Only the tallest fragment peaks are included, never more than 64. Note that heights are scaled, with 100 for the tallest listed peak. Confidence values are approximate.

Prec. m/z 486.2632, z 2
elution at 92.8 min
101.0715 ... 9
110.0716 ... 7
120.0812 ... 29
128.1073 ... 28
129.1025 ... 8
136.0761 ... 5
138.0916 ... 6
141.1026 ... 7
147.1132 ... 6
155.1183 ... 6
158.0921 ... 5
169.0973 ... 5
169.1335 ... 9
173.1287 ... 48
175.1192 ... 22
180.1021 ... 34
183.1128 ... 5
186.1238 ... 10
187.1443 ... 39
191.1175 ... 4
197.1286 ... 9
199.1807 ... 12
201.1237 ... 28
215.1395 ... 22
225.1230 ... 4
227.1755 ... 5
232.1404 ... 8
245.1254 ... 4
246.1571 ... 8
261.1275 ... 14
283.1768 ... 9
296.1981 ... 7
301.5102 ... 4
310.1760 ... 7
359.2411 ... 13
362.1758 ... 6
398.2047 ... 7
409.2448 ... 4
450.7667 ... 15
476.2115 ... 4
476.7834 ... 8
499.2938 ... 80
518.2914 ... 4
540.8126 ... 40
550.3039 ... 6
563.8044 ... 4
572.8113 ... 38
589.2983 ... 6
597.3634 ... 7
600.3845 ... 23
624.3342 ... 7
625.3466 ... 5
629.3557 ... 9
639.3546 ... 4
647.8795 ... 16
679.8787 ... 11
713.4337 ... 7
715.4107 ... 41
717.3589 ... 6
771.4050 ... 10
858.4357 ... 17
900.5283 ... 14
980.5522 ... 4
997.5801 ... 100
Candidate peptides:
1. LSFSQVYK (strong)
Neutral mass: 970.512 Da | Order not shown by the fragments: S4-Q5
Fragment ions:
immonium Q 101.07
immonium F 120.08
y1-H2O 129.10
immonium Y 136.08
y1 147.11
a2 173.13
b2-H2O 183.11
b2 201.12
y2 310.18
y3 409.24
y5 624.33
y6 771.41
y7 858.44

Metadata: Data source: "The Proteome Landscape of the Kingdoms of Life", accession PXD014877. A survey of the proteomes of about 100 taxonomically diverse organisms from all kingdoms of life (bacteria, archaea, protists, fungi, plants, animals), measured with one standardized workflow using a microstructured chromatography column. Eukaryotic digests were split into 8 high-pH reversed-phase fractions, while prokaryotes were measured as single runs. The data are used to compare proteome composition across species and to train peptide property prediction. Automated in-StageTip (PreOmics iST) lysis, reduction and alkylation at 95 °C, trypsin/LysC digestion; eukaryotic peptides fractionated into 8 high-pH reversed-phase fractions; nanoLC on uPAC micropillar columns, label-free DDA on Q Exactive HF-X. The sample: organism: Gallus gallus; fraction: high-pH fraction 7. Cleaved with trypsin. These are HCD spectra.